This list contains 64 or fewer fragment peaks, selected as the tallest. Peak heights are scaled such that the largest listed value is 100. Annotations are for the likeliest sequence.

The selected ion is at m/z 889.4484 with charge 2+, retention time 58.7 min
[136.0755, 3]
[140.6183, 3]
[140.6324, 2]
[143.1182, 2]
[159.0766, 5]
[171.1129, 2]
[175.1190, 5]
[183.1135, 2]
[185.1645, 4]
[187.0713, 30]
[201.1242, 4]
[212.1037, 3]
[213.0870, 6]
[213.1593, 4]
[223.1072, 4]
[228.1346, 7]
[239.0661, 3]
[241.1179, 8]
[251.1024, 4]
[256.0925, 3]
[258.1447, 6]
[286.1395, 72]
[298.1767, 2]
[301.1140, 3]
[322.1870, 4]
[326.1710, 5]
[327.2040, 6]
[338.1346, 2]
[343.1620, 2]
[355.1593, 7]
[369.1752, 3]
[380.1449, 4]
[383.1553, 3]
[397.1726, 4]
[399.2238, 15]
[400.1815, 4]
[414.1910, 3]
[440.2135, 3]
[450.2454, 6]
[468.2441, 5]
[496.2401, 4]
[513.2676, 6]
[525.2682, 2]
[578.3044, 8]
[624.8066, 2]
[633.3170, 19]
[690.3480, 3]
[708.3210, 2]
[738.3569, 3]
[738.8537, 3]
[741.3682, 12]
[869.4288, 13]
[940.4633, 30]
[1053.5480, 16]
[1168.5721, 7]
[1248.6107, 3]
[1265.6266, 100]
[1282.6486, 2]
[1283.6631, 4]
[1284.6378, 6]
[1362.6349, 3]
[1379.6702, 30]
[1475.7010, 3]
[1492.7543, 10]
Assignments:
175.1190	y1
322.1870	y2
450.2454	y3
578.3044	y4
741.3682	y5
869.4288	y6
940.4633	y7
1053.5480	y8
1168.5721	y9
1265.6266	y10
633.3170	y10(2+)
1379.6702	y11
1492.7543	y12
187.0713	b2
286.1395	b3
399.2238	b4
513.2676	b5
1248.6107	y10-NH3
624.8066	y10-NH3(2+)
1362.6349	y11-NH3
496.2401	b5-NH3
708.3210	b7-NH3
159.0766	a2
258.1447	a3
143.1182	internal AV-CO
171.1129	internal AV
185.1645	internal VL-CO
212.1037	internal NP
213.0870	internal PD
213.1593	internal VL
228.1346	internal LN
326.1710	internal PDI
327.2040	internal VLN
440.2135	internal LNPD
525.2682	internal PDIAQ
136.0755	imm(Y)
Peptide: DAVLNPDIAQYQQFR
Posterior probability: 99%
Mods: none; Theoretical neutral mass: 1776.8795 Da; Precursor mass error: +1.5 ppm; Intensity explained: 82%; Bond coverage: 13 of 14; From protein: Uncharacterized protein (PSYICH_LOCUS10360, A0A9P0CXU6); Location: 254-268; Protein's organism: Psylliodes chrysocephalus; Precursor neutral mass: 1776.882 Da; Residues whose order the peaks leave open: D1-A2

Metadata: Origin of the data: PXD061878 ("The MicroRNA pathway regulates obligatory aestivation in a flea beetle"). Source organism: Psylliodes chrysocephalus. The study asks whether the microRNA pathway regulates obligatory summer dormancy (aestivation) in the cabbage stem flea beetle. Female adults fed dsRNA against Dicer-1 and Drosha, or control dsRNA against GFP, were sampled before aestivation (5 days) and during aestivation (15 days), with controls also at 30 days. Whole-body proteomes were compared by label-free quantification. Recorded for this sample: material: whole body, adult females (pool of 4). Digest: trypsin. These are HCD spectra acquired on Q Exactive.